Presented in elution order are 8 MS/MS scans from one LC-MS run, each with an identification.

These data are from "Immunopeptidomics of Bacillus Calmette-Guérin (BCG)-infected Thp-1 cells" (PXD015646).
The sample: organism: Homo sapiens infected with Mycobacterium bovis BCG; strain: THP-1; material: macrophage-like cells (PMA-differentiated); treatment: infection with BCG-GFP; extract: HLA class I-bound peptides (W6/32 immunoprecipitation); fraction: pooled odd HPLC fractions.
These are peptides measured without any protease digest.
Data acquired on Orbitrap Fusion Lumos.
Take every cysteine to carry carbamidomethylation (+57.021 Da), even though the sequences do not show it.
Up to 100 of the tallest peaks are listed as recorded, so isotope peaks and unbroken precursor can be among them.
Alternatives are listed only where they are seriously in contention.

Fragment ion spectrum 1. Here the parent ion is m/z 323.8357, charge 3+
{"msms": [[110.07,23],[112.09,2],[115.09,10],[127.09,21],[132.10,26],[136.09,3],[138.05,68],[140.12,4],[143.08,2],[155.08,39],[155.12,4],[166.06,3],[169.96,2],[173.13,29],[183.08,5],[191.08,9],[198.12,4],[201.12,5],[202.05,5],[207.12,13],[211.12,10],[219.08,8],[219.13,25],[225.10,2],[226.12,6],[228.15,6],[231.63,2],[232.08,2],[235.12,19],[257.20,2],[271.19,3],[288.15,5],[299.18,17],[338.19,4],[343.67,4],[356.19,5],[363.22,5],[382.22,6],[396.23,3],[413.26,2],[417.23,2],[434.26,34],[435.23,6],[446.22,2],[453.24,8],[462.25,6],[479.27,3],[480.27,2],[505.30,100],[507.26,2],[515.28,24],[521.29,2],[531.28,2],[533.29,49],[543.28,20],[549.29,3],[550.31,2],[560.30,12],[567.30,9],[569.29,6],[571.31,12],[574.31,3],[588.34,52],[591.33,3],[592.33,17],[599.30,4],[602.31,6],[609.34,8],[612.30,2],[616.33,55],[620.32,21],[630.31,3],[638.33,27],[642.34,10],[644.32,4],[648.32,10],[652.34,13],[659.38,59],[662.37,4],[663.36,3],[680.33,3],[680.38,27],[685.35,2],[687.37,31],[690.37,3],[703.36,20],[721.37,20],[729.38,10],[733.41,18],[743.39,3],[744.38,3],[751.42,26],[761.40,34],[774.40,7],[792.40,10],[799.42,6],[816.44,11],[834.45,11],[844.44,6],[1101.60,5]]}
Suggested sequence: AM[+15.9949]AARPHSI (0.99)
Precursor mass error: -0.9 ppm | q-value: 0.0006
Interpreted peaks:
132.10 y1
219.13 y2
356.19 y3
453.24 y4
609.34 y5
680.38 y6
751.42 y7
219.08 b2
201.12 y2-H2O
435.23 y4-H2O
591.33 y5-H2O
662.37 y6-H2O
663.36 y6-NH3
733.41 y7-H2O
834.45 y8-CH4SO
155.08 b2-CH4SO
226.12 b3-CH4SO
550.31 b6-CH4SO
687.37 b7-CH4SO
774.40 b8-CH4SO
191.08 a2
110.07 imm H
112.09 imm R-NH3

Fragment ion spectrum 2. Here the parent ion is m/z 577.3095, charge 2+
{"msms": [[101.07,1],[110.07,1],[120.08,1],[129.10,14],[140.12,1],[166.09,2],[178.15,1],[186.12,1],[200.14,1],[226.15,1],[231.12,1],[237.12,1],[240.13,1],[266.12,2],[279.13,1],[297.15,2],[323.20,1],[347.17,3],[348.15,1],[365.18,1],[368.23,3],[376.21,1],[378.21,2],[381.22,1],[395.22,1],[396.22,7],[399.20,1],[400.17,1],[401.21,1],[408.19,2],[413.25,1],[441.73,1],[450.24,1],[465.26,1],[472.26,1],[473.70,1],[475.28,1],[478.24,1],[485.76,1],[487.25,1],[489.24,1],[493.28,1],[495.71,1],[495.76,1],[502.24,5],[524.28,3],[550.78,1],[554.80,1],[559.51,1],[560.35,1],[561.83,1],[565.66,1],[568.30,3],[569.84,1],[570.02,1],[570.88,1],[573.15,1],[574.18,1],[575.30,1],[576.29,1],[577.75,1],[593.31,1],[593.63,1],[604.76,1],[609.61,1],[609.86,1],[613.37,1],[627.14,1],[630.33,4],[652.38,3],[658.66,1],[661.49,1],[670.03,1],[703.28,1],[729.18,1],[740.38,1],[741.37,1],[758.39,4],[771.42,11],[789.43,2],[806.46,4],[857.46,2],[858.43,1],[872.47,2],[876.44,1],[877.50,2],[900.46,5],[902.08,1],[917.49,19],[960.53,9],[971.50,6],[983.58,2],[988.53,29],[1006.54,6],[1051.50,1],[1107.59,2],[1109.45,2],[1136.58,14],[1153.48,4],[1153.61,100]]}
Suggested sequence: [-17.0265]-QGKVQKHQAF (0.99)
Precursor mass error: +0.4 ppm | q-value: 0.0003
Interpreted peaks:
166.09 y1
237.12 y2
365.18 y3
502.24 y4
630.33 y5
758.39 y6
857.46 y7
493.28 y8++
297.15 b3
396.22 b4
524.28 b5
652.38 b6
789.43 b7
395.22 b7++
917.49 b8
988.53 b9
347.17 y3-H2O
348.15 y3-NH3
741.37 y6-NH3
378.21 b4-H2O
771.42 b7-H2O
900.46 b8-NH3
450.24 b8-H2O++
971.50 b9-NH3
485.76 b9-H2O++
368.23 a4
960.53 a9
568.30 p-H2O++
1153.61 p
413.25 int GKVQ
465.26 int KHQA
101.07 imm Q
110.07 imm H
120.08 imm F

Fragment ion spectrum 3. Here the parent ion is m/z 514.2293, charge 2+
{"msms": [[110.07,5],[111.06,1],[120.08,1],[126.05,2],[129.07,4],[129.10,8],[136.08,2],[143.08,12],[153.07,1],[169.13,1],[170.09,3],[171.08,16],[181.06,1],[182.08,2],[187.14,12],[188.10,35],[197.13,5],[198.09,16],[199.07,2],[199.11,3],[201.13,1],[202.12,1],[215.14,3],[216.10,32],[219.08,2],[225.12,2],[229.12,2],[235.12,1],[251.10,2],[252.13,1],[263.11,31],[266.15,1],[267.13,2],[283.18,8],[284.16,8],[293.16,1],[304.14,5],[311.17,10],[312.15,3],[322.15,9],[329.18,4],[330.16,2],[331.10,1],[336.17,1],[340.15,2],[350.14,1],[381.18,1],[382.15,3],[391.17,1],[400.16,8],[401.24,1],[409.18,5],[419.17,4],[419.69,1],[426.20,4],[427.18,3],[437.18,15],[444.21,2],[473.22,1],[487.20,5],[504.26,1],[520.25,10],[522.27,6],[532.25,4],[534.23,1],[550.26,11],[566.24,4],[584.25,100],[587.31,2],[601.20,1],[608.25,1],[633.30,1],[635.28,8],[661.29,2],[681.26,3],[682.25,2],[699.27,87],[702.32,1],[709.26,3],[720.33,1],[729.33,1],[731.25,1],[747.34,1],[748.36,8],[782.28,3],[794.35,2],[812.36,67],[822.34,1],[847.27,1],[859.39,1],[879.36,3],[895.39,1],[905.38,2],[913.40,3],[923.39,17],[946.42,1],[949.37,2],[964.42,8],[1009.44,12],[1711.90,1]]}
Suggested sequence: NTIDPSHPM[+15.9949] (0.99)
Precursor mass error: +0.0 ppm | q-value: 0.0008
Interpreted peaks:
263.11 y2
400.16 y3
487.20 y4
584.25 y5
699.27 y6
350.14 y6++
812.36 y7
913.40 y8
216.10 b2
329.18 b3
444.21 b4
199.11 y2-CH4SO
336.17 y3-CH4SO
382.15 y3-H2O
520.25 y5-CH4SO
566.24 y5-H2O
635.28 y6-CH4SO
681.26 y6-H2O
748.36 y7-CH4SO
794.35 y7-H2O
895.39 y8-H2O
198.09 b2-H2O
199.07 b2-NH3
311.17 b3-H2O
312.15 b3-NH3
426.20 b4-H2O
427.18 b4-NH3
747.34 b7-H2O
188.10 a2
187.14 int TI-CO
197.13 int TI-H2O
215.14 int TI
229.12 int ID
235.12 int HP
304.14 int PSH-H2O
322.15 int PSH
330.16 int TID
437.18 int DPSH
110.07 imm H

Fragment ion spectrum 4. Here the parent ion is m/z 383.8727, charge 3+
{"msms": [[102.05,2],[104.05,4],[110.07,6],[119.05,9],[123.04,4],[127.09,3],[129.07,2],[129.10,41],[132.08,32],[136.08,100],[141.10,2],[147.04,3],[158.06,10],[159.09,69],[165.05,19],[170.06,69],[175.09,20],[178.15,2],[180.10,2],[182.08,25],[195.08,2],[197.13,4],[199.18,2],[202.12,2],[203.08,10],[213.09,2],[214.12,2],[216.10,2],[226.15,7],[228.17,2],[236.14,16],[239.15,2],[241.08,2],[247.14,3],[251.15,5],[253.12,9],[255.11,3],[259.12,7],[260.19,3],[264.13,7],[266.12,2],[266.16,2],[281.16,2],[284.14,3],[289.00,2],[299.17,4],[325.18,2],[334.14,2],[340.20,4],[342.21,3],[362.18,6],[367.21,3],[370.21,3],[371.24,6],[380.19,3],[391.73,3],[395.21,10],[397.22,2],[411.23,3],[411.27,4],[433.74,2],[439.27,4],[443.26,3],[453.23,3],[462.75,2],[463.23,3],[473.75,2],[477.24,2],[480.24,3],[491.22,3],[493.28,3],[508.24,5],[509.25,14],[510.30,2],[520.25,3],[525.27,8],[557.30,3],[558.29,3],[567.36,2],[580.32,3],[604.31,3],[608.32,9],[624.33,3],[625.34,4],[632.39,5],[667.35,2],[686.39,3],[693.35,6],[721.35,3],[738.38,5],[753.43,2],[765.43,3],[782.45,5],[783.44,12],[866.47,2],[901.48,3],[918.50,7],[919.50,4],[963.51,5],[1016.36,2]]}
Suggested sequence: WPKNVKTNY (0.99)
Precursor mass error: -1.4 ppm | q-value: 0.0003
Interpreted peaks:
182.08 y1
525.27 y4
624.33 y5
738.38 y6
866.47 y7
433.74 y7++
963.51 y8
284.14 b2
625.34 b5
753.43 b6
508.24 y4-NH3
721.35 y6-NH3
473.75 y8-NH3++
266.12 b2-H2O
395.21 b3-NH3
509.25 b4-NH3
608.32 b5-NH3
340.20 int PKN
342.21 int KNV
439.27 int PKNV
443.26 int NVKT
567.36 int PKNVK
136.08 imm Y
159.09 imm W

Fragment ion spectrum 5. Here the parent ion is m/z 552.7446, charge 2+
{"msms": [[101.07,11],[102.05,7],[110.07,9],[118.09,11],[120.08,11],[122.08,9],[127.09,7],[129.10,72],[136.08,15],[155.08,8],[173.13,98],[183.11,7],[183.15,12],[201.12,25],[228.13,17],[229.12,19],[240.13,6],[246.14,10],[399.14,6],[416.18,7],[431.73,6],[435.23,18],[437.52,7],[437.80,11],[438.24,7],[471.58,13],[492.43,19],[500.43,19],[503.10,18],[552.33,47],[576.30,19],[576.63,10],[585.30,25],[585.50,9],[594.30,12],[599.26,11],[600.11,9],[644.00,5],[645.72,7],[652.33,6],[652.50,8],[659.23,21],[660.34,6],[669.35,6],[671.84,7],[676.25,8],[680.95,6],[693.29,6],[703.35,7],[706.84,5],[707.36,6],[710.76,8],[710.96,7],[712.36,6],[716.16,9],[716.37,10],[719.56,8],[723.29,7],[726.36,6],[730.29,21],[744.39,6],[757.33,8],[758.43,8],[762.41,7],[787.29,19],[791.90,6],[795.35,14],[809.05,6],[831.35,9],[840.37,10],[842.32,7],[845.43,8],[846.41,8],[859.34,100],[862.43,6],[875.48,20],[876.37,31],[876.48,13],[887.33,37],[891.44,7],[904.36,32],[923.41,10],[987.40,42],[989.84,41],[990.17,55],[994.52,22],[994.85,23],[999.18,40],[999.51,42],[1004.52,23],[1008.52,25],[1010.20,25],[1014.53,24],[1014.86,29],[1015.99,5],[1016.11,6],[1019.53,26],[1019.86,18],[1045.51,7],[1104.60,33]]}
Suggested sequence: SLM[+15.9949]NHMEQV (0.98)
Precursor mass error: +0.6 ppm | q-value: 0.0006
Interpreted peaks:
118.09 y1
246.14 y2
757.33 y6
904.36 y7
201.12 b2
599.26 b5
730.29 b6
859.34 b7
987.40 b8
228.13 y2-H2O
229.12 y2-NH3
840.37 y7-CH4SO
887.33 y7-NH3
183.11 b2-H2O
842.32 b7-NH3
173.13 a2
831.35 a7
399.14 int M[+15.9949]NH
101.07 imm Q
102.05 imm E
110.07 imm H

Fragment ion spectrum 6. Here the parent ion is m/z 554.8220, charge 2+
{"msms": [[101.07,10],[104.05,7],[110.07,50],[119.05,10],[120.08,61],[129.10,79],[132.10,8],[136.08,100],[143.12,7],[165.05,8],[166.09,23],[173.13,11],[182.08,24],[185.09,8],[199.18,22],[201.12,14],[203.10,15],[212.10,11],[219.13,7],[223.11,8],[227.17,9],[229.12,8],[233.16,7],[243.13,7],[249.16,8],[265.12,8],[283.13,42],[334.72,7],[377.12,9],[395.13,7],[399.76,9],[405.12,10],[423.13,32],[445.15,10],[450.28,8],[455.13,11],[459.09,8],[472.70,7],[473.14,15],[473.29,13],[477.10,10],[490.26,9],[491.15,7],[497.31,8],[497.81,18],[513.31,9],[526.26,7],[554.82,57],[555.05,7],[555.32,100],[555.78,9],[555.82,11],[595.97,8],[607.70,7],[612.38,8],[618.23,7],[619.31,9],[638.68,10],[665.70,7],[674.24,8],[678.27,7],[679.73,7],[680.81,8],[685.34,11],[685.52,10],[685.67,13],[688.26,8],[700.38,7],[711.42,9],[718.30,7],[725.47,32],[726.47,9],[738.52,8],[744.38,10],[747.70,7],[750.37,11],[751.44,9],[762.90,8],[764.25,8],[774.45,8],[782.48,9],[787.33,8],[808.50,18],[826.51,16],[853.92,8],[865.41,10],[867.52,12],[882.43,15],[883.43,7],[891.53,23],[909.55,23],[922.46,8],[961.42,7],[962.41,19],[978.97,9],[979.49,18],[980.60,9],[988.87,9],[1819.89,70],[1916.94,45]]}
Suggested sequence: DLRKVLTTY (0.99)
Precursor mass error: +0.6 ppm | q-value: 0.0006
Interpreted peaks:
182.08 y1
283.13 y2
497.31 y8++
229.12 b2
513.31 b4
612.38 b5
725.47 b6
826.51 b7
265.12 y2-H2O
808.50 b7-H2O
909.55 b8-H2O
201.12 a2
554.82 p++
136.08 imm Y
726.47 b6 M+1

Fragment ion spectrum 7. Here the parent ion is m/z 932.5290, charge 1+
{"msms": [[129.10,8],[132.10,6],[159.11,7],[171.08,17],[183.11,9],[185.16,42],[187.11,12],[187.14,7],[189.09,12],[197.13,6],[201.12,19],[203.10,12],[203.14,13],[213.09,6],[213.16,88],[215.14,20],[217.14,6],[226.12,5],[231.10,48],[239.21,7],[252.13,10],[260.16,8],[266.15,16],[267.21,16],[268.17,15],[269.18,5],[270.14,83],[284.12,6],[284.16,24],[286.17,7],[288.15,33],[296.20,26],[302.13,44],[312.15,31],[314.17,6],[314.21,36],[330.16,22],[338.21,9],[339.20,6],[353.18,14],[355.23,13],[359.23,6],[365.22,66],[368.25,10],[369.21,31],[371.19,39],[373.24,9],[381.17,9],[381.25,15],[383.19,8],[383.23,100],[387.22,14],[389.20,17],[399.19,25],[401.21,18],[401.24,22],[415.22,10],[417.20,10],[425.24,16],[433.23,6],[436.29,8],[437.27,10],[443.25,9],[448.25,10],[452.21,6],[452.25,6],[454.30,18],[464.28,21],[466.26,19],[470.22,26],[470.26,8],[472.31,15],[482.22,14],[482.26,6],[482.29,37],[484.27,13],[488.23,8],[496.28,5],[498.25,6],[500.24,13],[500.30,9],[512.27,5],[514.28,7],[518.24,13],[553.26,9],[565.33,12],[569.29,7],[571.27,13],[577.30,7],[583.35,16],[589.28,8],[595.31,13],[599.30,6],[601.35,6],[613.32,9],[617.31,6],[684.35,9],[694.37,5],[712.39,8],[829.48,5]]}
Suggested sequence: VLTSVTEAL (0.99)
Precursor mass error: -1.0 ppm | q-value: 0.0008
Interpreted peaks:
132.10 y1
203.14 y2
433.23 y4
213.16 b2
314.21 b3
401.24 b4
500.30 b5
601.35 b6
314.17 y3-H2O
415.22 y4-H2O
514.28 y5-H2O
383.23 b4-H2O
482.29 b5-H2O
583.35 b6-H2O
712.39 b7-H2O
185.16 a2
373.24 a4
472.31 a5
270.14 int TSV-H2O
284.12 int TEA-H2O
288.15 int TSV
302.13 int TEA
312.15 int VTE-H2O
330.16 int VTE
389.20 int TSVT
417.20 int SVTE

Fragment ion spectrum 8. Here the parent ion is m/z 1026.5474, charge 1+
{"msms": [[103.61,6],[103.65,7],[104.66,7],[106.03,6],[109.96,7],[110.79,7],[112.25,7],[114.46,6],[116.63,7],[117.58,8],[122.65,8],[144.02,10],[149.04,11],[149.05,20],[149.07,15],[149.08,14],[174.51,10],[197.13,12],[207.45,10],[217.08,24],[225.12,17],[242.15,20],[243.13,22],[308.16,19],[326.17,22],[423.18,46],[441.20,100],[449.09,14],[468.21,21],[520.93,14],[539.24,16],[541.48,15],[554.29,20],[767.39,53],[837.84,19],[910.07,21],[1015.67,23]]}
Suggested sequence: [-17.0265]-QLTDLNVQL (0.99)
Precursor mass error: +0.8 ppm | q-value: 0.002
Interpreted peaks:
225.12 b2
326.17 b3
441.20 b4
554.29 b5
767.39 b7
242.15 y2-H2O
423.18 b4-H2O
197.13 a2
217.08 int TD